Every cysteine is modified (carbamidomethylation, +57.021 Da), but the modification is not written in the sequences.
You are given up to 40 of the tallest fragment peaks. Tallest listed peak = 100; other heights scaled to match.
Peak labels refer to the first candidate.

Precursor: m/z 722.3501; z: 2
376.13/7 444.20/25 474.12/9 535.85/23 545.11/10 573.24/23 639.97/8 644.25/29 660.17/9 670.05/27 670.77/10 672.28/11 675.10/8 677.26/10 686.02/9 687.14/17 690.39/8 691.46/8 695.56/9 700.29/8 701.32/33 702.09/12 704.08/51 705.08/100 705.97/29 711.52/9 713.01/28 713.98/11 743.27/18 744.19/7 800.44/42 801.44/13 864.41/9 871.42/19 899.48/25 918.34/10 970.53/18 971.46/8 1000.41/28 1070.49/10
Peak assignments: 444.20 y4, 474.12 b5, 545.11 b6, 573.24 y5, 644.25 b7, 701.32 y6, 743.27 b8, 744.19 b8 isotope, 800.44 y7, 801.44 y7 isotope, 871.42 b9, 899.48 y8, 970.53 y9, 971.46 y9 isotope, 1000.41 b10
Peptide matches:
1. DADTAAVVQEPEAK: high
Mods: none; Elemental formula: C60H98N16O25; Monoisotopic mass: 1442.6889 Da; Share of listed intensity explained: 41%; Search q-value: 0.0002; Precursor neutral mass: 1442.686 Da; Order not fixed by the main ion series: D1-A5, P11-K14

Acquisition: Enzyme: trypsin. Fragmentation technique: CID. Fragment tolerance: 0.5 m/z.